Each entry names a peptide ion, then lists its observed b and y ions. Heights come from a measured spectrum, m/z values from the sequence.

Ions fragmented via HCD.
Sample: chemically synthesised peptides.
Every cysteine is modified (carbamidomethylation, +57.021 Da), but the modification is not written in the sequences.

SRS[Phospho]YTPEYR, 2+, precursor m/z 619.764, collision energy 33
175.119|220 "y1",
244.140|160 "b2",
338.182|1000 "y2",
411.139|90 "b3",
467.225|20 "y3",
564.278|460 "y4",
576.248|20 "y8++",
665.325|150 "y5",
675.250|60 "b5",
828.389|250 "y6",
901.345|230 "b7",
995.387|40 "y7",
1064.408|30 "b8"

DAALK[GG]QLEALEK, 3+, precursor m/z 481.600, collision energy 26
147.113|230 "y1",
187.071|670 "b2",
258.108|400 "b3",
276.155|100 "y2",
307.169|50 "b5++",
351.705|60 "y6++",
371.193|210 "b4",
389.239|110 "y3",
415.735|30 "y7++",
460.277|400 "y4",
536.803|680 "y8++",
589.319|610 "y5",
593.346|540 "y9++",
613.330|90 "b5",
628.864|1000 "y10++",
664.383|100 "y11++",
702.403|470 "y6",
741.389|160 "b6",
830.462|290 "y7",
854.473|40 "b7"

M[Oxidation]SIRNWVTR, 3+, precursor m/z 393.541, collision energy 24
175.119|100 "y1",
188.121|30 "y3++",
235.075|50 "b2",
252.634|10 "b4++",
276.167|1000 "y2",
281.161|60 "y4++",
348.159|60 "b3",
375.235|610 "y3",
402.695|40 "b6++",
416.233|300 "y6++",
472.775|560 "y7++",
516.291|890 "y8++",
561.314|70 "y4",
618.303|70 "b5",
675.357|60 "y5",
804.382|40 "b6"

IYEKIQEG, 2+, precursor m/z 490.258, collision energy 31
205.082|40 "y2",
277.155|260 "b2",
333.140|140 "y3",
406.197|40 "b3",
433.716|50 "y7++",
446.225|100 "y4",
534.292|290 "b4",
574.320|230 "y5",
647.376|30 "b5",
703.362|1000 "y6",
775.435|60 "b6",
866.425|760 "y7"

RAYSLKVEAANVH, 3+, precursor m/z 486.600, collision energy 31
156.077|1000 "y1",
255.145|110 "y2",
360.214|30 "b6++",
369.188|70 "y3",
370.190|50 "y7++",
391.209|40 "b3",
409.748|360 "b7++",
434.238|60 "y8++",
440.225|130 "y4",
474.269|110 "b8++",
478.241|180 "b4",
509.788|40 "b9++",
511.262|290 "y5",
545.306|40 "b10++",
591.325|670 "b5",
602.328|80 "b11++",
640.305|320 "y6",
651.862|50 "b12++",
719.420|290 "b6",
739.373|170 "y7",
867.468|20 "y8"